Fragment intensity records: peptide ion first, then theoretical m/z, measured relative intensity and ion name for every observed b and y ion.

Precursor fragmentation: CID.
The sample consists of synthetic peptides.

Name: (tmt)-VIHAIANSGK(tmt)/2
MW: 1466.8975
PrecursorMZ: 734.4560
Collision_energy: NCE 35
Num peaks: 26
329.24 61 b1
376.28 46 y1
382.26 1 b5²⁺
417.77 5 b6²⁺
433.30 18 y2
442.32 74 b2
445.27 5 y7²⁺
474.80 7 b7²⁺
513.80 10 y8²⁺
518.31 3 b8²⁺
520.33 23 y3
546.82 5 b9²⁺
570.34 8 y9²⁺
579.38 49 b3
634.37 52 y4
650.42 70 b4
705.41 100 y5
763.50 56 b5
818.49 71 y6
834.54 29 b6
889.53 91 y7
948.58 18 b7
1026.59 92 y8
1035.61 6 b8
1092.64 18 b9
1139.67 53 y9

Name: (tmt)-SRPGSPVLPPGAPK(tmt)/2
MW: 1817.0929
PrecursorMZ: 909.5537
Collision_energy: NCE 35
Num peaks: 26
376.28 9 y1
455.77 2 b7²⁺
473.33 70 y2
544.37 5 y3
560.84 3 b9²⁺
601.39 15 y4
627.38 1 b4
637.87 2 b11²⁺
673.41 8 y12²⁺
698.44 19 y5
714.41 4 b5
721.92 4 b13²⁺
751.46 5 y13²⁺
795.49 100 y6
811.46 2 b6
910.53 2 b7
1007.65 4 y8
1023.61 78 b8
1104.70 8 y9
1120.67 8 b9
1191.73 1 y10
1217.72 1 b10
1248.75 1 y11
1274.74 7 b11
1345.78 67 b12
1442.83 2 b13

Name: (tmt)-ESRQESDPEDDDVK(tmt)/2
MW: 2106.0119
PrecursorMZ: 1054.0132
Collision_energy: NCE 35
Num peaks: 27
359.21 1 b1
376.28 11 y1
475.34 50 y2
531.26 4 b7²⁺
590.37 33 y3
602.35 3 b3
701.82 2 b10²⁺
705.40 36 y4
730.40 2 b4
759.33 2 b11²⁺
816.84 8 b12²⁺
820.42 14 y5
831.39 3 y12²⁺
859.45 12 b5
866.38 2 b13²⁺
874.91 22 y13²⁺
946.48 4 b6
949.47 1 y6
1046.52 18 y7
1061.51 100 b7
1161.55 2 y8
1248.58 6 y9
1287.60 4 b9
1402.63 23 b10
1517.66 14 b11
1632.68 18 b12
1731.75 3 b13

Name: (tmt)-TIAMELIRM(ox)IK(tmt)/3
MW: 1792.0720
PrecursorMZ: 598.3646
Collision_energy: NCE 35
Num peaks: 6
376.28 5 y1
489.36 3 y2
509.84 3 y6²⁺
579.35 100 b8²⁺
775.42 10 b5
888.51 3 b6

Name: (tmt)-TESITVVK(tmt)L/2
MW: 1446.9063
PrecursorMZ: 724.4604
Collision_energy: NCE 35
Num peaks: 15
331.22 7 b1
460.26 22 b2
489.36 26 y2
547.29 20 b3
588.43 29 y3
658.91 100 b8²⁺
660.38 23 b4
687.50 14 y4
761.42 16 b5
788.54 36 y5
860.49 20 b6
901.63 10 y6
959.56 22 b7
988.66 27 y7
1117.70 12 y8

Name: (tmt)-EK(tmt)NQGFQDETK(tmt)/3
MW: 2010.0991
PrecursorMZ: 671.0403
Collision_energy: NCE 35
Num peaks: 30
303.69 1 y3²⁺
358.74 4 b2²⁺
359.21 10 b1
376.28 13 y1
415.76 8 b3²⁺
477.32 25 y2
479.79 21 b4²⁺
508.30 25 b5²⁺
527.27 1 y7²⁺
581.83 27 b6²⁺
591.30 6 y8²⁺
606.37 45 y3
645.86 48 b7²⁺
648.33 10 y9²⁺
703.38 100 b8²⁺
716.47 3 b2
721.39 29 y4
767.90 27 b9²⁺
818.42 13 b10²⁺
826.95 31 y10²⁺
830.51 3 b3
849.45 16 y5
958.57 4 b4
996.52 6 y6
1015.59 4 b5
1053.54 13 y7
1162.66 4 b6
1181.60 3 y8
1295.64 1 y9
1405.75 3 b8

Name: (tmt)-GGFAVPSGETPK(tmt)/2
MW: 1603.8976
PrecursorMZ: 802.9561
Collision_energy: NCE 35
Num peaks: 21
287.19 1 b1
344.21 3 b2
376.28 9 y1
472.77 2 y7²⁺
473.33 37 y2
491.28 18 b3
562.32 67 b4
574.38 12 y3
661.39 80 b5
703.42 1 y4
760.44 5 y5
845.47 2 b7
847.47 4 y6
902.49 2 b8
944.53 100 y7
1031.54 12 b9
1043.59 8 y8
1114.63 6 y9
1132.58 12 b10
1261.70 1 y10
1318.72 1 y11

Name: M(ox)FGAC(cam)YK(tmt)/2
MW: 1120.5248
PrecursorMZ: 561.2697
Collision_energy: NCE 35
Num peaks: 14
295.11 31 b2
352.13 34 b3
376.28 78 y1
385.71 3 y4²⁺
414.22 5 y5²⁺
423.17 34 b4
487.75 7 y6²⁺
539.34 91 y2
583.20 18 b5
699.37 100 y3
746.26 19 b6
770.41 32 y4
827.43 76 y5
974.50 3 y6

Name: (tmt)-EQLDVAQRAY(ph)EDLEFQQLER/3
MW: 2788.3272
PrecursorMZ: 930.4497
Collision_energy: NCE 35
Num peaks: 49
273.16 1 y4²⁺
304.16 1 y2
337.19 1 y5²⁺
359.21 6 b1
417.25 4 y3
475.24 1 y7²⁺
487.27 11 b2
531.78 2 y8²⁺
545.30 7 y4
585.33 15 b8²⁺
589.30 2 y9²⁺
600.36 7 b3
620.85 6 b9²⁺
653.82 2 y10²⁺
673.36 44 y5
715.38 80 b4
742.36 13 b10²⁺
775.33 9 y11²⁺
806.88 25 b11²⁺
810.85 4 y12²⁺
814.45 16 b5
820.43 26 y6
864.40 100 b12²⁺
885.49 20 b6
888.90 35 y13²⁺
920.94 28 b13²⁺
949.47 9 y7
952.93 3 y14²⁺
985.46 34 b14²⁺
988.45 26 y15²⁺
1013.55 20 b7
1037.98 94 y16²⁺
1058.99 13 b15²⁺
1062.56 61 y8
1095.50 6 y17²⁺
1123.02 10 b16²⁺
1152.04 3 y18²⁺
1169.65 2 b8
1177.58 12 y9
1187.05 7 b17²⁺
1216.07 3 y19²⁺
1240.68 5 b9
1243.59 5 b18²⁺
1306.63 5 y10
1308.11 13 b19²⁺
1483.71 6 b10
1549.66 3 y11
1612.76 2 b11
1620.69 5 y12

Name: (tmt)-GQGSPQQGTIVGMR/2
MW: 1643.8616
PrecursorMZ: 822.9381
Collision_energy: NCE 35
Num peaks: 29
287.19 11 b1
306.16 1 y2
363.18 9 y3
415.25 18 b2
431.23 1 y8²⁺
462.25 6 y4
472.27 27 b3
495.26 2 y9²⁺
543.79 1 y10²⁺
559.30 60 b4
575.33 7 y5
615.82 9 y12²⁺
656.36 27 b5
676.38 6 y6
733.40 29 y7
784.42 26 b6
861.46 14 y8
912.47 22 b7
969.50 9 b8
989.52 32 y9
1070.54 17 b9
1086.57 100 y10
1173.60 26 y11
1183.63 23 b10
1230.63 24 y12
1282.70 23 b11
1339.72 7 b12
1358.68 9 y13
1470.76 19 b13

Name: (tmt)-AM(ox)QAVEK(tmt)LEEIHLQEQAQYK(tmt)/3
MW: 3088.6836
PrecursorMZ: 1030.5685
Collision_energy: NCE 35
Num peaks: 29
376.28 29 y1
539.34 43 y2
667.40 43 y3
687.37 29 y9²⁺
738.43 86 y4
743.91 29 y10²⁺
802.44 100 b10²⁺
858.98 71 b11²⁺
866.49 57 y5
875.45 14 b6
927.51 71 b12²⁺
984.06 57 b13²⁺
995.54 71 y6
1048.08 57 b14²⁺
1108.13 57 y14²⁺
1112.61 43 b15²⁺
1123.59 100 y7
1172.65 14 y15²⁺
1176.64 57 b16²⁺
1212.15 29 b17²⁺
1236.68 100 y8
1257.70 29 y17²⁺
1276.18 57 b18²⁺
1357.71 57 b19²⁺
1373.74 71 y9
1486.82 29 y10
1603.88 29 b10
1615.86 14 y11
1716.96 29 b11

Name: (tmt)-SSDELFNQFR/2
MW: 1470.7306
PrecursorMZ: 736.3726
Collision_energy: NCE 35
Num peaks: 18
317.20 6 b1
322.19 2 y2
356.18 1 y5²⁺
404.23 6 b2
450.25 4 y3
519.26 100 b3
564.29 9 y4
648.30 41 b4
711.36 14 y5
761.39 41 b5
824.44 31 y6
908.46 32 b6
953.48 87 y7
1022.50 16 b7
1068.51 6 y8
1150.56 16 b8
1155.54 13 y9
1297.63 15 b9

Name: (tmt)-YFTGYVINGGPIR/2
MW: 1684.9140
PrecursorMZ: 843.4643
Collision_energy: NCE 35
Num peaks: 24
385.26 3 y3
393.23 81 b1
442.28 9 y4
499.30 14 y5
523.29 5 y10²⁺
540.30 57 b2
573.82 5 y11²⁺
613.34 34 y6
641.35 39 b3
698.37 35 b4
726.43 37 y7
825.49 51 y8
861.43 51 b5
960.50 75 b6
988.56 27 y9
1045.58 73 y10
1073.59 45 b7
1146.63 80 y11
1187.63 28 b8
1244.65 13 b9
1293.69 100 y12
1301.67 22 b10
1398.73 2 b11
1511.81 18 b12

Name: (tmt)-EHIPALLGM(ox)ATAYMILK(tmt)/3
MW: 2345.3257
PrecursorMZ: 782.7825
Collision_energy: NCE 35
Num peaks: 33
359.21 1 b1
376.28 38 y1
389.23 2 b5²⁺
445.77 4 b6²⁺
448.78 2 y5²⁺
489.36 39 y2
496.27 1 b2
502.31 4 b7²⁺
530.82 5 b8²⁺
570.34 1 y8²⁺
602.44 25 y3
604.34 11 b9²⁺
609.36 7 b3
639.86 14 b10²⁺
672.37 2 y10²⁺
690.38 12 b11²⁺
706.41 9 b4
725.90 27 b12²⁺
733.48 21 y4
807.43 25 b13²⁺
869.50 4 y14²⁺
872.95 23 b14²⁺
890.53 3 b6
896.55 22 y5
929.49 81 b15²⁺
967.58 7 y6
986.04 100 b16²⁺
994.57 4 y16²⁺
1003.61 4 b7
1060.64 1 b8
1068.63 6 y7
1139.67 2 y8
1343.73 2 y10